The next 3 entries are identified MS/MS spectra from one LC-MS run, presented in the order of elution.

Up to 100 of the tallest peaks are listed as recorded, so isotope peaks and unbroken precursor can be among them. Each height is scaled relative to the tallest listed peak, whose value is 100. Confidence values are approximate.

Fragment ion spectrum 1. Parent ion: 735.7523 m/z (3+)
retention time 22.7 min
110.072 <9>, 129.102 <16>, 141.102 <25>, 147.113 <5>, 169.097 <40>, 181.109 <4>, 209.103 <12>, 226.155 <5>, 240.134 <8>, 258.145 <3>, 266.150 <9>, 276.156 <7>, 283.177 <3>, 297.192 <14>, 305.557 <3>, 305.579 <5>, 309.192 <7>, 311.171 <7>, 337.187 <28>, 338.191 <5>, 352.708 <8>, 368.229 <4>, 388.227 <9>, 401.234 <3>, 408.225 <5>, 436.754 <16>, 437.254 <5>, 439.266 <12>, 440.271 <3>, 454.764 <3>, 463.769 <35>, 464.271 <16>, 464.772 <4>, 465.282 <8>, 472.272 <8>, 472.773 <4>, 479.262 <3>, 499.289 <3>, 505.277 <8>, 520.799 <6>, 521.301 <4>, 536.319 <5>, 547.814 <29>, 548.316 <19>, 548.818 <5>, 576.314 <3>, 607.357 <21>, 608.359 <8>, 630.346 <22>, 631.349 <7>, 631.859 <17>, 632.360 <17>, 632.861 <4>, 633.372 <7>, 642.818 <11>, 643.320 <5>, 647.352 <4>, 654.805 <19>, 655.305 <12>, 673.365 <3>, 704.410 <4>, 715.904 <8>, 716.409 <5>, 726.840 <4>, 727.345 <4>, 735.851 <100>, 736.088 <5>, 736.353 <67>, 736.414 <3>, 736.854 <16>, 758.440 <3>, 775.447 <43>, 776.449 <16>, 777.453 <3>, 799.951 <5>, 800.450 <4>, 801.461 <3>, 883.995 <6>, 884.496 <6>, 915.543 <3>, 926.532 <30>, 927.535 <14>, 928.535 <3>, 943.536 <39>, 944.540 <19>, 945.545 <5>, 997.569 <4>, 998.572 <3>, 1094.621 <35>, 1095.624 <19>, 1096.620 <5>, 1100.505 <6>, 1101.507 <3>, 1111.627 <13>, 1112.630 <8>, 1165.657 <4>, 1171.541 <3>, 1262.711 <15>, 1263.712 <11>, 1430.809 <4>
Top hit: KPAAAPAPAPAPAPAPAKPKEEK (almost certain)
Fragment matches: {"775.447": "b9", "169.097": "int. PA", "943.536": "b11", "1094.621": "y10", "463.769": "y8++", "926.532": "y8", "547.814": "y10++", "337.187": "int. APAP", "141.102": "int. PA-CO", "630.346": "y5", "607.357": "b7", "1095.624": "y10 13C", "548.316": "y10++ 13C", "944.540": "b11 13C", "631.859": "y12++", "632.360": "y12++ 13C", "776.449": "b9 13C", "129.102": "y1-H2O", "464.271": "y8++ 13C", "436.754": "b10++", "1262.711": "y12", "297.192": "b3", "927.535": "y8 13C", "1111.627": "b13", "439.266": "b5", "1263.712": "y12 13C", "266.150": "int. PAP", "388.227": "b9++", "608.359": "b7 13C", "472.272": "b11++", "240.134": "int. PAA", "352.708": "b8++", "1112.630": "b13 13C", "505.277": "int. PAPAPA", "715.904": "y14++", "465.282": "int. PAPAK", "311.171": "int. PAAA", "631.349": "y5 13C", "276.156": "y2", "520.799": "b12++", "883.995": "y18++", "884.496": "y18++ 13C", "338.191": "int. APAP 13C", "548.818": "y10++ 13C2", "437.254": "b10++ 13C", "799.951": "y16++", "1096.620": "y10 13C2", "716.409": "y14++ 13C", "147.113": "y1", "945.545": "b11 13C2", "536.319": "b6", "226.155": "b2", "408.225": "int. PAAAP", "368.229": "b4", "472.773": "b11++ 13C", "800.450": "y16++ 13C", "632.861": "y12++ 13C2", "704.410": "b8", "521.301": "b12++ 13C", "997.569": "y9", "1430.809": "y14", "464.772": "y8++ 13C2", "1165.657": "y11", "758.440": "y6", "915.543": "a11", "777.453": "b9 13C2", "454.764": "y8-H2O++", "479.262": "int. PAAAPA", "499.289": "y9++", "928.535": "y8 13C2", "998.572": "y9 13C", "258.145": "y2-H2O", "440.271": "b5 13C"}

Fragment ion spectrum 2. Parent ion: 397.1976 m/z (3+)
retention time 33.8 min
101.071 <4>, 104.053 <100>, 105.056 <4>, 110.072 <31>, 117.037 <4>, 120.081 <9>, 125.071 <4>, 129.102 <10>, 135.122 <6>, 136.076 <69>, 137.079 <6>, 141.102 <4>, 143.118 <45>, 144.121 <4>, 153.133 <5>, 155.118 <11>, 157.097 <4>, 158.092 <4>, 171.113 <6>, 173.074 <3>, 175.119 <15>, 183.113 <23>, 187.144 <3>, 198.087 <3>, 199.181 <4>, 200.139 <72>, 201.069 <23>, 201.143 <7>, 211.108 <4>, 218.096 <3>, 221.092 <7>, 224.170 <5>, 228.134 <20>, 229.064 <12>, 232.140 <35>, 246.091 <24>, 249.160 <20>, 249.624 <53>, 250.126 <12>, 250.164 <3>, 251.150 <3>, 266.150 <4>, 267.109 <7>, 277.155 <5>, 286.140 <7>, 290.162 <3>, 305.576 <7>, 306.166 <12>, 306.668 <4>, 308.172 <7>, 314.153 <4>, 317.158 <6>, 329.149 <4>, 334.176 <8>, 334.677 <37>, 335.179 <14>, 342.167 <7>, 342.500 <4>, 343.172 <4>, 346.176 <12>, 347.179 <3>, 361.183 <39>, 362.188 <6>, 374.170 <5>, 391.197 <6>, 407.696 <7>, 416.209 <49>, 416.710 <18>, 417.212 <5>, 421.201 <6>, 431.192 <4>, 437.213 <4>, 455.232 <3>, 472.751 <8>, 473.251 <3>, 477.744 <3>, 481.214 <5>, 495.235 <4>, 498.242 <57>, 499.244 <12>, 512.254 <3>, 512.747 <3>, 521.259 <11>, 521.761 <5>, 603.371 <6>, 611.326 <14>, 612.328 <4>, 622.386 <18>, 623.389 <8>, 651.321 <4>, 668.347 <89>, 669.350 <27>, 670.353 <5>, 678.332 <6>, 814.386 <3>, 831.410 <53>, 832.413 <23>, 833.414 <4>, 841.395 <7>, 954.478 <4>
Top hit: MNLYGLHEGR (almost certain)
Fragment matches: {"104.053": "immonium M", "668.347": "y6", "200.139": "int. NL-CO", "136.076": "immonium Y", "498.242": "y4", "249.624": "y4++", "831.410": "y7", "416.209": "y7++", "143.118": "int. GL-CO", "361.183": "y3", "334.677": "y6++", "232.140": "y2", "110.072": "immonium H", "669.350": "y6 13C", "246.091": "b2", "832.413": "y7 13C", "249.160": "int. LY-CO", "228.134": "int. NL", "416.710": "y7++ 13C", "175.119": "y1", "335.179": "y6++ 13C", "611.326": "y5", "499.244": "y4 13C", "229.064": "b2-NH3", "306.166": "y5++", "250.126": "y4++ 13C", "521.259": "y9-NH3++", "334.176": "int. LYG", "472.751": "y8++", "221.092": "int. YG", "407.696": "y7-NH3++", "308.172": "int. GLH", "201.143": "int. NL-CO 13C", "267.109": "int. HE", "391.197": "p-H2O+++", "171.113": "int. GL", "137.079": "immonium Y 13C", "362.188": "y3 13C", "670.353": "y6 13C2", "277.155": "int. LY", "417.212": "y7++ 13C2", "481.214": "y4-NH3", "521.761": "y9-NH3++ 13C", "105.056": "immonium M 13C", "437.213": "int. GLHE", "833.414": "y7 13C2", "343.172": "y3-H2O", "158.092": "y1-NH3", "144.121": "int. GL-CO 13C", "306.668": "y5++ 13C", "651.321": "y6-NH3", "612.328": "y5 13C", "814.386": "y7-NH3", "473.251": "y8++ 13C", "251.150": "int. LH", "250.164": "int. LY-CO 13C", "218.096": "a2"}

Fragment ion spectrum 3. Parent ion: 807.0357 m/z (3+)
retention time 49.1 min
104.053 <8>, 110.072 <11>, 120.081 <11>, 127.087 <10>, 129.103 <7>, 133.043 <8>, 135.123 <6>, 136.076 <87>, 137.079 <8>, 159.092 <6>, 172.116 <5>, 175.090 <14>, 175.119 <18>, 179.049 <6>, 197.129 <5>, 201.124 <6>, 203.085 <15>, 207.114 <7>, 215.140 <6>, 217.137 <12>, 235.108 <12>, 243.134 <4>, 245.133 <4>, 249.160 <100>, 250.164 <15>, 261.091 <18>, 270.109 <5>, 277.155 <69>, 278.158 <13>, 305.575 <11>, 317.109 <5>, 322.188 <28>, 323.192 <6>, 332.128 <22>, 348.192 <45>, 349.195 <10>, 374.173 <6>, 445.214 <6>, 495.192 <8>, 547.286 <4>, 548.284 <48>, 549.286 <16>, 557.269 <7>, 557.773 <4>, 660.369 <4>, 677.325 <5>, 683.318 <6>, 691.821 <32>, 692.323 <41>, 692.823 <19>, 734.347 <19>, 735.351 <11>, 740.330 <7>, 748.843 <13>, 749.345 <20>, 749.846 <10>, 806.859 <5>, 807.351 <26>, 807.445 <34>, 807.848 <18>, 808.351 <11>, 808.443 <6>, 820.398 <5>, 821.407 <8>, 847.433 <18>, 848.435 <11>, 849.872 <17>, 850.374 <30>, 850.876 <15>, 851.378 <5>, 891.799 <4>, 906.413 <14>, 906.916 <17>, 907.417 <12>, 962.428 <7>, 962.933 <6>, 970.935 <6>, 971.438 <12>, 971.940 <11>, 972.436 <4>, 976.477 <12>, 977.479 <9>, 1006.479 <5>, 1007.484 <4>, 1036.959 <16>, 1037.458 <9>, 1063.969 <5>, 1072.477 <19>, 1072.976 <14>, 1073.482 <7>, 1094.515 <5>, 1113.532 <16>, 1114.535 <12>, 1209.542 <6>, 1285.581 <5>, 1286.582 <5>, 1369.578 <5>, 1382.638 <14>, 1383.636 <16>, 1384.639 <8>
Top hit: IYAMEISDNPGDHELGEPEFR (almost certain)
Fragment matches: {"249.160": "a2", "136.076": "immonium Y", "277.155": "b2", "548.284": "y4", "348.192": "b3", "692.323": "y12++ 13C", "691.821": "y12++", "850.374": "y15++ 13C", "322.188": "y2", "332.128": "int. AME", "749.345": "y13++ 13C", "734.347": "y6", "692.823": "y12++ 13C2", "175.119": "y1", "847.433": "y7", "261.091": "int. ME", "849.872": "y15++", "906.916": "y16++ 13C", "1383.636": "y12 13C", "549.286": "y4 13C", "1113.532": "y9", "850.876": "y15++ 13C2", "250.164": "a2 13C", "203.085": "int. AM", "1382.638": "y12", "175.090": "int. AM-CO", "906.413": "y16++", "748.843": "y13++", "278.158": "b2 13C", "971.438": "y17++ 13C", "907.417": "y16++ 13C2", "1114.535": "y9 13C", "976.477": "y8", "235.108": "int. YA", "848.435": "y7 13C", "735.351": "y6 13C", "110.072": "immonium H", "971.940": "y17++ 13C2", "120.081": "immonium F", "349.195": "b3 13C", "749.846": "y13++ 13C2", "977.479": "y8 13C", "137.079": "immonium Y 13C", "1384.639": "y12 13C2", "104.053": "immonium M", "495.192": "int. YAME", "962.428": "y17-NH3++", "207.114": "int. YA-CO", "740.330": "y13-NH3++", "557.269": "y9++", "445.214": "int. AMEI", "215.140": "int. EI-CO", "962.933": "y17-NH3++ 13C", "323.192": "y2 13C", "374.173": "int. MEI", "970.935": "y17++", "201.124": "int. IS", "677.325": "y5", "270.109": "int. PGD", "1286.582": "y11 13C", "851.378": "y15++ 13C3", "1285.581": "y11", "317.109": "int. SDN", "243.134": "int. EI", "557.773": "y9++ 13C", "972.436": "y17++ 13C3"}

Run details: This one is from Mus musculus. Recorded for this sample: treatment: pulsed SILAC heavy lysine diet. The enzyme used for digestion was trypsin. Precursor fragmentation: HCD.